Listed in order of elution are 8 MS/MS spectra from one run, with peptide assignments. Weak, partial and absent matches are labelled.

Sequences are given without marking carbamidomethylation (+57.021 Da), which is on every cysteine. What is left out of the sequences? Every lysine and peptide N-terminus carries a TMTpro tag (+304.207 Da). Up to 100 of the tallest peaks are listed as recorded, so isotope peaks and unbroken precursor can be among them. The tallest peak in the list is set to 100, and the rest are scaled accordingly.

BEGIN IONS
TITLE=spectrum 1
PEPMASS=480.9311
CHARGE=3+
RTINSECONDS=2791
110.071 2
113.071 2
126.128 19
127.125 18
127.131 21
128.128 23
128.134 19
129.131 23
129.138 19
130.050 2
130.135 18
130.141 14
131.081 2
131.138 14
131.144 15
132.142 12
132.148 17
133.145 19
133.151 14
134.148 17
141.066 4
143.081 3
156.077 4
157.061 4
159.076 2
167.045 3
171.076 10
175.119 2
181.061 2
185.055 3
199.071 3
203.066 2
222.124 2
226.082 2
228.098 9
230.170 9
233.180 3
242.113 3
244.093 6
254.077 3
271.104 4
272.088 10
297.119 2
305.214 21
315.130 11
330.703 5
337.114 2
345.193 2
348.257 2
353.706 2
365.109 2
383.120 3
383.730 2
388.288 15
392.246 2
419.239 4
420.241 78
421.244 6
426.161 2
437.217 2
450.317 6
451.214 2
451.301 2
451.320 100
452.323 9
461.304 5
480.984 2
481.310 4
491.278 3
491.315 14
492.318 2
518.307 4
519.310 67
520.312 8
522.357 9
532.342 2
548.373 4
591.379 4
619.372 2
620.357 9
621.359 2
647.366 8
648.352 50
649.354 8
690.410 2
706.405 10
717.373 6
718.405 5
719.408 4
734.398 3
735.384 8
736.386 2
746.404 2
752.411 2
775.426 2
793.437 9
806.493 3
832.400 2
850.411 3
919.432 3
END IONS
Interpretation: DVESDS[Dehydrated]AK, medium; alternatively DVESD[Dehydrated]SAK, very low; alternatively DVES[Dehydrated]DSAK, very low
Source protein: Protein disulfide-isomerase (P4hb, P09103)
Taxon: Mus musculus
Assigned peaks for the leading candidate: 451.320 = y1, 420.241 = b1, 519.310 = b2, 648.352 = b3, 129.131 = tag reporter, 128.128 = tag reporter, 127.131 = tag reporter, 305.214 = intact tag, 129.138 = tag reporter, 128.134 = tag reporter, 133.145 = tag reporter, 126.128 = tag reporter, 127.125 = tag reporter, 130.135 = tag reporter, 132.148 = tag reporter, 134.148 = tag reporter, 131.144 = tag reporter, 133.151 = tag reporter, 130.141 = tag reporter, 131.138 = tag reporter, 491.315 = a2, 132.142 = tag reporter, 706.405 = y4, 272.088 = int SDS[Dehydrated], 620.357 = a3, 522.357 = y2, 452.323 = y1 iso1, 793.437 = y5, 735.384 = b4, 520.312 = b2 iso1, 649.354 = b3 iso1, 717.373 = b4-H2O, 421.244 = b1 iso1, 157.061 = int DS[Dehydrated]-CO, 141.066 = int S[Dehydrated]A, 591.379 = y3, 167.045 = int DS[Dehydrated]-H2O, 185.055 = int DS[Dehydrated], 254.077 = int SDS[Dehydrated]-H2O, 850.411 = b5, 919.432 = b6, 832.400 = b5-H2O, 203.066 = int SD, 353.706 = y4^2, 492.318 = a2 iso1, 392.246 = a1, 113.071 = int S[Dehydrated]A-CO, 736.386 = b4 iso1, 621.359 = a3 iso1, 345.193 = y4-NH3^2, 775.426 = y5-H2O

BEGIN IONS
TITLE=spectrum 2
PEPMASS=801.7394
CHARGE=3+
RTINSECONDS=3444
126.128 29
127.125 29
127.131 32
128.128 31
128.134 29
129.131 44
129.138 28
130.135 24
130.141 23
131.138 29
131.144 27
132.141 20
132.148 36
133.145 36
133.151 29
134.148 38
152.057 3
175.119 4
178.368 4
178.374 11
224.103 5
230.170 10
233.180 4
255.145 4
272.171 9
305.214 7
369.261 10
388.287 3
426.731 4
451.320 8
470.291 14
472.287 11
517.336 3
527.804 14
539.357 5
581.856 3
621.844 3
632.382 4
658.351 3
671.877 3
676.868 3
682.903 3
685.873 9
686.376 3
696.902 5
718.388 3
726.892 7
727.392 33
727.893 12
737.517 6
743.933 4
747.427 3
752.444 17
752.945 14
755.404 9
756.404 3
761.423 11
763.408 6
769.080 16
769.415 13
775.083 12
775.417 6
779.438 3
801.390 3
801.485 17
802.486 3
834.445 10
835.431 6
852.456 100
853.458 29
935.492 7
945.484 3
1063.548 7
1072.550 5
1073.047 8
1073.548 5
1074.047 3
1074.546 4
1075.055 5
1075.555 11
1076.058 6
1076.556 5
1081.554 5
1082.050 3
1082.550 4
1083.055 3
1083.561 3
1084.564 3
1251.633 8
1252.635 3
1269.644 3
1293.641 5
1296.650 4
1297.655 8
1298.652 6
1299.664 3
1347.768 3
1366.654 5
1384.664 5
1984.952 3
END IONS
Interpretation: KS[Phospho]N[Deamidated]DTSQTPPGETVPR, fairly high
Mass error: -0.5 ppm
Source protein: Calpastatin (Cast, P51125)
Taxon: Mus musculus
Assigned peaks: 852.456 = y8, 129.131 = tag reporter, 134.148 = tag reporter, 133.145 = tag reporter, 132.148 = tag reporter, 727.392 = b8-H3PO4^2, 127.131 = tag reporter, 128.128 = tag reporter, 853.458 = y8 iso1, 127.125 = tag reporter, 131.138 = tag reporter, 128.134 = tag reporter, 133.151 = tag reporter, 126.128 = tag reporter, 129.138 = tag reporter, 131.144 = tag reporter, 130.135 = tag reporter, 130.141 = tag reporter, 132.141 = tag reporter, 769.080 = prec-H3PO4^3, 769.415 = prec-H3PO4^3 iso1, 727.893 = b8-H3PO4^2 iso1, 472.287 = y4, 834.445 = y8-H2O, 369.261 = b1^2, 272.171 = y2, 755.404 = y7, 1251.633 = y12-H2O, 935.492 = y9-H2O, 1063.548 = y10-H2O, 305.214 = intact tag, 835.431 = y8-NH3, 737.517 = b1, 1366.654 = y13-H2O, 1081.554 = y10, 1384.664 = y13, 175.119 = y1, 255.145 = y2-NH3, 1082.550 = y10 iso1, 426.731 = y8^2, 658.351 = y6, 1252.635 = y12-H2O iso1, 1083.561 = y10 iso2, 756.404 = y7 iso1, 676.868 = b7-H3PO4^2, 1084.564 = y10 iso3, 1269.644 = y12

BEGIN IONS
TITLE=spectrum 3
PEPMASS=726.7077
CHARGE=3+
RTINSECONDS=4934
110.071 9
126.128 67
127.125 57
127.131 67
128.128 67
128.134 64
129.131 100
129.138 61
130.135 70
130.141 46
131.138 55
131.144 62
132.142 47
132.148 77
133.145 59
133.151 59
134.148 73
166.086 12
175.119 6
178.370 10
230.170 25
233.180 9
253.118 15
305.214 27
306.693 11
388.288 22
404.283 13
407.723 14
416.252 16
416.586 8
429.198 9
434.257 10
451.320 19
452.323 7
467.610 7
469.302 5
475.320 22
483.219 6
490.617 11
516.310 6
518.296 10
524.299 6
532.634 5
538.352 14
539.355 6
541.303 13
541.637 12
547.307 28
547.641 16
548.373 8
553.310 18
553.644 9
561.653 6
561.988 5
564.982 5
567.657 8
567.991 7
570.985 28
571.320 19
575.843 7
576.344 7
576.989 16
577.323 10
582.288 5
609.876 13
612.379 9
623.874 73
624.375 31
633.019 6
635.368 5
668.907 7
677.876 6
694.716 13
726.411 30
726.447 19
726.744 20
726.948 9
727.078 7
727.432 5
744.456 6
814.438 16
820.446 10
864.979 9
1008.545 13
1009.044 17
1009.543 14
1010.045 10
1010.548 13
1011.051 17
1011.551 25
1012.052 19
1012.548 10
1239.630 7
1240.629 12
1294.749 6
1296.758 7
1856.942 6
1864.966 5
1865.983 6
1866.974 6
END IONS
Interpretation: VAHSDKPGS[Phospho]TSAVSF, fairly high; alternatively VAHSDKPGSTS[Phospho]AVSF, very low
Mass error: -0.1 ppm
Source protein: Vesicle-associated membrane protein-associated protein A (Vapa, Q9WV55)
Taxon: Mus musculus
Assigned peaks for the leading candidate: 129.131 = tag reporter, 132.148 = tag reporter, 134.148 = tag reporter, 623.874 = b6^2, 130.135 = tag reporter, 126.128 = tag reporter, 127.131 = tag reporter, 128.128 = tag reporter, 128.134 = tag reporter, 131.144 = tag reporter, 129.138 = tag reporter, 133.151 = tag reporter, 133.145 = tag reporter, 127.125 = tag reporter, 131.138 = tag reporter, 132.142 = tag reporter, 130.141 = tag reporter, 624.375 = b6^2 iso1, 305.214 = intact tag, 475.320 = b2, 814.438 = b5, 253.118 = y2, 407.723 = b5^2, 404.283 = b1, 166.086 = y1, 306.693 = b3^2, 612.379 = b3, 110.071 = H immonium, 864.979 = b12-H3PO4^2, 635.368 = int SDK

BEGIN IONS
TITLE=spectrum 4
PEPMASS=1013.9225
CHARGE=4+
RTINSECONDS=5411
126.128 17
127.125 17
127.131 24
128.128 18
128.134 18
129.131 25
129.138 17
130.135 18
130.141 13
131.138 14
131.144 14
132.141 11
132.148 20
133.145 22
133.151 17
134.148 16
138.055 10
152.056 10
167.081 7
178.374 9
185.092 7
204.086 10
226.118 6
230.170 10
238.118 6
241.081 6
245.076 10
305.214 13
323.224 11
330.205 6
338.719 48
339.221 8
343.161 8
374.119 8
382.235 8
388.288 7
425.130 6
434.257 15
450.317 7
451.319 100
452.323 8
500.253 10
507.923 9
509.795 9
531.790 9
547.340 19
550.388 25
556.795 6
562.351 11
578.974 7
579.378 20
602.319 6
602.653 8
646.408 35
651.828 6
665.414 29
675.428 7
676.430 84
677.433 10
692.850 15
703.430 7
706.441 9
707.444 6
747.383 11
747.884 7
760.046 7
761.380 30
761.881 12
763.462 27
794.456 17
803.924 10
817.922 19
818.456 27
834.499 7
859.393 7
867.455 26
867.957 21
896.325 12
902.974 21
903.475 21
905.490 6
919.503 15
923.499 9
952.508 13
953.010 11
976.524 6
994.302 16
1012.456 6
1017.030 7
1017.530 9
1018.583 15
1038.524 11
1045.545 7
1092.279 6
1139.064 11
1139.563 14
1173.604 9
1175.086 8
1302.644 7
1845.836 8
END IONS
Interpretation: ELVGDTGS[Phospho]QEGDNEQPS[Phospho]GS[Phospho]ETEEDPSASPQK, low; alternatively ELVGDTGS[Phospho]QEGDNEQPS[Phospho]GSET[Phospho]EEDPSASPQK, very low; alternatively ELVGDTGS[Phospho]QEGDNEQPSGS[Phospho]ET[Phospho]EEDPSASPQK, very low
Source protein: Small integral membrane protein 13 (Smim13, E9Q942)
Taxon: Mus musculus
Assigned peaks for the leading candidate: 451.319 = y1, 676.430 = y3, 338.719 = y3^2, 646.408 = b3, 818.456 = b5, 763.462 = y4, 129.131 = tag reporter, 127.131 = tag reporter, 133.145 = tag reporter, 132.148 = tag reporter, 579.378 = y2, 547.340 = b2, 130.135 = tag reporter, 128.134 = tag reporter, 128.128 = tag reporter, 129.138 = tag reporter, 126.128 = tag reporter, 127.125 = tag reporter, 133.151 = tag reporter, 134.148 = tag reporter, 434.257 = b1, 1018.583 = y7, 919.503 = b6, 131.144 = tag reporter, 131.138 = tag reporter, 130.141 = tag reporter, 305.214 = intact tag, 132.141 = tag reporter, 562.351 = y2-NH3, 677.433 = y3 iso1, 245.076 = int ED, 509.795 = y7^2, 1173.604 = b9-H3PO4, 382.235 = y4^2, 343.161 = int PSAS, 339.221 = y3^2 iso1, 374.119 = int EED, 452.323 = y1 iso1, 703.430 = b4, 167.081 = int PS-H2O, 185.092 = int PS, 1302.644 = b10-H3PO4, 1045.545 = b8-H3PO4, 834.499 = y5, 976.524 = b7, 226.118 = int QP, 330.205 = y3-NH3^2

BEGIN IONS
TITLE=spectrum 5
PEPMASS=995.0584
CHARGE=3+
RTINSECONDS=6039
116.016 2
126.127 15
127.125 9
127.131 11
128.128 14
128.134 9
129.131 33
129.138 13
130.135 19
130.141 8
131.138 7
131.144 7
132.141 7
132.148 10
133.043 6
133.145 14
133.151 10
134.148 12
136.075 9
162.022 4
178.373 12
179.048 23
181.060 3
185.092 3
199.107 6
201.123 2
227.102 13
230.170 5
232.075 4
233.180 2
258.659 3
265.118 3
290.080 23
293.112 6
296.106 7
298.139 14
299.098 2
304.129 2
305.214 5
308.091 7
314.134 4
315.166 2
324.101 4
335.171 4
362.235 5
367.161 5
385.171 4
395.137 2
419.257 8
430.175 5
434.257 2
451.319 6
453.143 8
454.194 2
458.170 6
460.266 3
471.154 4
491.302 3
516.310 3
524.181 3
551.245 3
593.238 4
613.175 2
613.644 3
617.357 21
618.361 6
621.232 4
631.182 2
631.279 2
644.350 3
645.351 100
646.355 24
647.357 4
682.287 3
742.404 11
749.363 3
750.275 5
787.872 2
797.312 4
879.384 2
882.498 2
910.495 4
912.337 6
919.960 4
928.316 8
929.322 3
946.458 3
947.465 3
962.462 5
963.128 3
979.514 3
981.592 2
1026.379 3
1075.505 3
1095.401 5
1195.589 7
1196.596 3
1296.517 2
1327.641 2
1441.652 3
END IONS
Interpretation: GGPEPPASS[Phospho]EMDDNSLSPEACYEC, very low; alternatively GGPEPPAS[Phospho]SEMDDNSLSPEACYEC, very low; alternatively GGPEPPASSEMDDNSLS[Phospho]PEACYEC, very low; alternatively GGPEPPASSEMDDNS[Phospho]LSPEACYEC, very low
Source protein: Fibrillin-1 (Fbn1, Q61554)
Taxon: Mus musculus
Assigned peaks for the leading candidate: 645.351 = b4, 129.131 = tag reporter, 646.355 = b4 iso1, 179.048 = y1, 290.080 = y2-H2O, 617.357 = a4, 130.135 = tag reporter, 126.127 = tag reporter, 128.128 = tag reporter, 298.139 = int PEA, 133.145 = tag reporter, 129.138 = tag reporter, 227.102 = int PE, 134.148 = tag reporter, 742.404 = b5, 127.131 = tag reporter, 132.148 = tag reporter, 133.151 = tag reporter, 128.134 = tag reporter, 127.125 = tag reporter, 136.075 = Y immonium, 130.141 = tag reporter, 453.143 = y3-H2O, 419.257 = b2, 928.316 = y7, 1195.589 = b10-H3PO4, 308.091 = y2, 131.144 = tag reporter, 132.141 = tag reporter, 296.106 = int CY-CO, 131.138 = tag reporter, 458.170 = int PEAC, 618.361 = a4 iso1, 133.043 = C(cam) immonium, 199.107 = int PE-CO, 293.112 = int YE, 362.235 = b1, 305.214 = intact tag, 750.275 = int PEACYE, 324.101 = int CY, 471.154 = y3, 647.357 = b4 iso2, 314.134 = int SPE, 910.495 = b7, 232.075 = int AC, 385.171 = int SPEA, 621.232 = int PEACY, 265.118 = int YE-CO, 1196.596 = b10-H3PO4 iso1, 929.322 = y7 iso1, 1441.652 = b12-H3PO4, 516.310 = b3, 185.092 = int SP, 979.514 = b8-H2O, 524.181 = int EACY, 315.166 = int NSL, 882.498 = a7, 201.123 = int SL, 395.137 = int ACY, 613.175 = y4-H2O, 631.182 = y4

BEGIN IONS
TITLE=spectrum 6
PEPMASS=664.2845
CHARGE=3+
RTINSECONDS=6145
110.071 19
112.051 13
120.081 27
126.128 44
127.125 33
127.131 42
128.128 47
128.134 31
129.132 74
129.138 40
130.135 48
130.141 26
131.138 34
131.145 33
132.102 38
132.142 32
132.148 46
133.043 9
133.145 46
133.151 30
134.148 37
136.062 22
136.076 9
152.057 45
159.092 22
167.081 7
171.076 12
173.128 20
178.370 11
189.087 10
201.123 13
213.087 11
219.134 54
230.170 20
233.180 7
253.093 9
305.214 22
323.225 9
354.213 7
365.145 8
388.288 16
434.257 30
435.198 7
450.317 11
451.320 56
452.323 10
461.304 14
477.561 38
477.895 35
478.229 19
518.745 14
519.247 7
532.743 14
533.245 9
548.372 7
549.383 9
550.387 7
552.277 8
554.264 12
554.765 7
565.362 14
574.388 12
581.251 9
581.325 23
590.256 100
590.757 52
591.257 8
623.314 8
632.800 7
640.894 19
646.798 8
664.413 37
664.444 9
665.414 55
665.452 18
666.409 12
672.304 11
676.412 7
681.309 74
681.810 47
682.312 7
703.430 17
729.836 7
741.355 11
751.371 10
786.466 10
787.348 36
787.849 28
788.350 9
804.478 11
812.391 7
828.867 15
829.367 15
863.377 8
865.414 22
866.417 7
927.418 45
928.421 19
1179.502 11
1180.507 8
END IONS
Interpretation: EFCADHDIS[Phospho]PDTSL, high
Mass error: -1.8 ppm
Source protein: MKIAA3013 protein (Scaf11, Q6ZPE9)
Taxon: Mus musculus
Assigned peaks: 590.256 = b7^2, 681.309 = b9-H3PO4^2, 129.132 = tag reporter, 219.134 = y2, 590.757 = b7^2 iso1, 130.135 = tag reporter, 128.128 = tag reporter, 681.810 = b9-H3PO4^2 iso1, 133.145 = tag reporter, 132.148 = tag reporter, 927.418 = b5, 126.128 = tag reporter, 127.131 = tag reporter, 129.138 = tag reporter, 134.148 = tag reporter, 787.348 = b11-H3PO4^2, 131.138 = tag reporter, 131.145 = tag reporter, 127.125 = tag reporter, 132.142 = tag reporter, 128.134 = tag reporter, 434.257 = b1, 133.151 = tag reporter, 787.849 = b11-H3PO4^2 iso1, 120.081 = F immonium, 130.141 = tag reporter, 581.325 = b2, 305.214 = intact tag, 110.071 = H immonium, 928.421 = b5 iso1, 532.743 = b6^2, 201.123 = y2-H2O, 1179.502 = b7, 741.355 = b3, 788.350 = b11-H3PO4^2 iso2, 133.043 = C(cam) immonium, 581.251 = b7-H2O^2, 533.245 = b6^2 iso1, 591.257 = b7^2 iso2, 646.798 = b8^2, 1180.507 = b7 iso1, 729.836 = b10-H3PO4^2, 682.312 = b9-H3PO4^2 iso2, 812.391 = b4

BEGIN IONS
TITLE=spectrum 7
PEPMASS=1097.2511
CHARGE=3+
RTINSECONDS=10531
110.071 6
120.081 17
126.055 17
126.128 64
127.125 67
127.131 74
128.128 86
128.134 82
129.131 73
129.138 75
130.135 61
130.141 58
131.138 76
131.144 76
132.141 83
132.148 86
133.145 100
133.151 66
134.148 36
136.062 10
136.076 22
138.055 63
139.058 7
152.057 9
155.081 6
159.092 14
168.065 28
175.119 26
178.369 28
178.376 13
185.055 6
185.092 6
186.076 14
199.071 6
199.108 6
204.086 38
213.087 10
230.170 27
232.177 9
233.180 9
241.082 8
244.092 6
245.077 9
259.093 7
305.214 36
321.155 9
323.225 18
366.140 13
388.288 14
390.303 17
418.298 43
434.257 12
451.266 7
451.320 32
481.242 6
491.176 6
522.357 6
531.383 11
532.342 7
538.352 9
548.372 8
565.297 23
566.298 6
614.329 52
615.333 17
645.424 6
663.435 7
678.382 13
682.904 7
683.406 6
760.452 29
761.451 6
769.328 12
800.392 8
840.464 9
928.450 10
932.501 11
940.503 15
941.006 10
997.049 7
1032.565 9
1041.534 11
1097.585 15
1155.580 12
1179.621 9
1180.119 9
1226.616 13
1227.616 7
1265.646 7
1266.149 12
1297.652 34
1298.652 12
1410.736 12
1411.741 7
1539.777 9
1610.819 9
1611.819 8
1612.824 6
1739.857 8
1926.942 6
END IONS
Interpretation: LLNN[Deamidated]GDKWEAEIAANIQADYLYR, high
Mass error: +1.2 ppm
Source protein: NADH dehydrogenase [ubiquinone] iron-sulfur protein 8, mitochondrial (Ndufs8, Q8K3J1)
Taxon: Mus musculus
Assigned peaks: 133.145 = tag reporter, 132.148 = tag reporter, 128.128 = tag reporter, 132.141 = tag reporter, 128.134 = tag reporter, 131.144 = tag reporter, 131.138 = tag reporter, 129.138 = tag reporter, 127.131 = tag reporter, 129.131 = tag reporter, 127.125 = tag reporter, 133.151 = tag reporter, 126.128 = tag reporter, 130.135 = tag reporter, 130.141 = tag reporter, 614.329 = y4, 418.298 = b1, 134.148 = tag reporter, 305.214 = intact tag, 1297.652 = y11, 760.452 = b4, 175.119 = y1, 136.076 = Y immonium, 390.303 = a1, 615.333 = y4 iso1, 940.503 = b11^2, 159.092 = W immonium, 1226.616 = y10, 1266.149 = y19^2 iso1, 1410.736 = y12, 1155.580 = y9, 1298.652 = y11 iso1, 1041.534 = y8, 932.501 = b6, 531.383 = b2, 928.450 = y7, 941.006 = b11^2 iso1, 321.155 = y2-NH3, 1180.119 = y17^2 iso1, 1610.819 = y14, 1539.777 = y13, 840.464 = b9^2, 1032.565 = b13^2, 1179.621 = y17^2, 1739.857 = y15, 800.392 = y6, 1611.819 = y14 iso1, 682.904 = b7^2, 1411.741 = y12 iso1, 1227.616 = y10 iso1, 997.049 = b12^2, 1265.646 = y19^2, 451.266 = y3, 683.406 = b7^2 iso1, 645.424 = b3, 761.451 = b4 iso1, 1612.824 = y14 iso2

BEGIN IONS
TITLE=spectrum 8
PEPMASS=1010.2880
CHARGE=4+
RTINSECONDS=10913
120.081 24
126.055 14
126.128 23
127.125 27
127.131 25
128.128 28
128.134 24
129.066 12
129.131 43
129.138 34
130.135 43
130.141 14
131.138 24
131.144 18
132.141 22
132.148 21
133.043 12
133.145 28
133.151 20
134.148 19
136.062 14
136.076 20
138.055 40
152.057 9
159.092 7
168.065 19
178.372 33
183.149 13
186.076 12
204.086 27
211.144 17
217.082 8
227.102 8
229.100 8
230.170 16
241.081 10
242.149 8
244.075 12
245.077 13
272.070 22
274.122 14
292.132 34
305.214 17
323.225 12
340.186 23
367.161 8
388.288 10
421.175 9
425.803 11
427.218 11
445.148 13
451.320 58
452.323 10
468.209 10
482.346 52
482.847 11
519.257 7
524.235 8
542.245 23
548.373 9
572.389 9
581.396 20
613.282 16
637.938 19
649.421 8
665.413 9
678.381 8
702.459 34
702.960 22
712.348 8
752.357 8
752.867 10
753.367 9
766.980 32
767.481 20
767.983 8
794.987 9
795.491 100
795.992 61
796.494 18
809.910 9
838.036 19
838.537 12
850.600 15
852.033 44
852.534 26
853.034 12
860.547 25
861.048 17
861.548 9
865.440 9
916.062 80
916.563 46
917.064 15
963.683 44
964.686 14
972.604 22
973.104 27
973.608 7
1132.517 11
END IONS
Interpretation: KIIPTLEEGLQLPS[Phospho]PTATSQLPLESDAVECL, medium; alternatively KIIPTLEEGLQLPSPTATS[Phospho]QLPLESDAVECL, very low; alternatively KIIPTLEEGLQLPSPTAT[Phospho]SQLPLESDAVECL, very low; alternatively KIIPTLEEGLQLPSPT[Phospho]ATSQLPLESDAVECL, very low
Source protein: Heterogeneous nuclear ribonucleoprotein K (Hnrnpk, P61979)
Taxon: Mus musculus
Assigned peaks for the leading candidate: 795.491 = b9^2, 916.062 = b11^2, 795.992 = b9^2 iso1, 482.346 = b3^2, 916.563 = b11^2 iso1, 852.033 = b10^2, 963.683 = b3, 129.131 = tag reporter, 130.135 = tag reporter, 129.138 = tag reporter, 702.459 = b7^2, 292.132 = y2, 766.980 = b8^2, 133.145 = tag reporter, 128.128 = tag reporter, 127.125 = tag reporter, 973.104 = b12^2 iso1, 852.534 = b10^2 iso1, 127.131 = tag reporter, 128.134 = tag reporter, 131.138 = tag reporter, 542.245 = int PLESD, 126.128 = tag reporter, 340.186 = int PLE, 702.960 = b7^2 iso1, 972.604 = b12^2, 132.141 = tag reporter, 132.148 = tag reporter, 581.396 = b5^2, 133.151 = tag reporter, 767.481 = b8^2 iso1, 637.938 = b6^2, 134.148 = tag reporter, 131.144 = tag reporter, 796.494 = b9^2 iso2, 305.214 = intact tag, 613.282 = int PLESDA, 850.600 = b2, 917.064 = b11^2 iso2, 964.686 = b3 iso1, 130.141 = tag reporter, 274.122 = y2-H2O, 853.034 = b10^2 iso2, 133.043 = C(cam) immonium, 1132.517 = y10, 425.803 = b2^2, 482.847 = b3^2 iso1, 427.218 = int PLES, 572.389 = b5-H2O^2, 421.175 = y3, 767.983 = b8^2 iso2, 973.608 = b12^2 iso2

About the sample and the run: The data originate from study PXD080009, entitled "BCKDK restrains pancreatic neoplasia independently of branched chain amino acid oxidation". The sample was prepared from Mus musculus. The sample: material: pancreas tissue; extract: phosphopeptide enrichment (Fe-NTA). The proteins were cleaved with trypsin. Measured on Orbitrap Fusion Lumos (HCD).